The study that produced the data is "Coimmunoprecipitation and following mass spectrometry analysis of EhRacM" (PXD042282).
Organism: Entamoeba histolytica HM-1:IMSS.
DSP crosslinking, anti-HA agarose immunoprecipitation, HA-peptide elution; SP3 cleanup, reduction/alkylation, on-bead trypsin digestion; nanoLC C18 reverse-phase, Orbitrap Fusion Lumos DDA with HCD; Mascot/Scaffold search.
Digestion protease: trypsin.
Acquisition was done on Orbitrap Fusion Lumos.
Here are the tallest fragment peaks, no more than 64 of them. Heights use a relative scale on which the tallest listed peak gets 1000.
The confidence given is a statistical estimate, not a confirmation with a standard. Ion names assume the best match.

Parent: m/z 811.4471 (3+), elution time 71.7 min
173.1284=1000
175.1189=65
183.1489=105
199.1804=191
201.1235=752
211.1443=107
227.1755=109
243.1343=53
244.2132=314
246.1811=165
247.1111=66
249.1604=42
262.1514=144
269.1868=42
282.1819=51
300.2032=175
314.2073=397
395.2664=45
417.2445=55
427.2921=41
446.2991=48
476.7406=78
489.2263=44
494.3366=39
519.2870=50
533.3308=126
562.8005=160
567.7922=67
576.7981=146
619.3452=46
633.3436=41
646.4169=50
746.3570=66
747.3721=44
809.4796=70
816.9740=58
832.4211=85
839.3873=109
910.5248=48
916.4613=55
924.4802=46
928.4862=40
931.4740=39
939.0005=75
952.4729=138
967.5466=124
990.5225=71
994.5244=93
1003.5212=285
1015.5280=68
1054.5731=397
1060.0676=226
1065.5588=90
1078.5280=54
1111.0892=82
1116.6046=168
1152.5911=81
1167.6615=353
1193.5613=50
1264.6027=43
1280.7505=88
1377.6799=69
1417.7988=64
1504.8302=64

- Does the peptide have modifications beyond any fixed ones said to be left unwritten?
  Negative.

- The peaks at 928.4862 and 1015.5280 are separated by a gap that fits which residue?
  The interval measures 87.0418 and matches serine (S), residue mass 87.0320.

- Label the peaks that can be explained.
  y2 = 246.1811; y4 = 446.2991; y5 = 533.3308; y6 = 646.4169; y7 = 809.4796; y8 = 910.5248; y9 = 967.5466; y10 = 1054.5731; y11 = 1167.6615; y12 = 1280.7505; y13 = 1417.7988; y14 = 1504.8302; y15(2+) = 816.9740; y17(2+) = 939.0005; y18(2+) = 1003.5212; y19(2+) = 1060.0676; y20(2+) = 1116.6046; b2 = 201.1235; b3 = 314.2073; b4 = 427.2921; b8 = 928.4862; b9 = 1015.5280; b10 = 1152.5911; b10(2+) = 576.7981; b11(2+) = 633.3436; y10-17(2+) = 519.2870; y18-18(2+) = 994.5244; b10-18(2+) = 567.7922; a2 = 173.1284; internal-IL-28 = 199.1804; internal-IL = 227.1755; internal-LE = 243.1343

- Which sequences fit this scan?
  SILLEEDKSHILSGTYISSIVK - very strong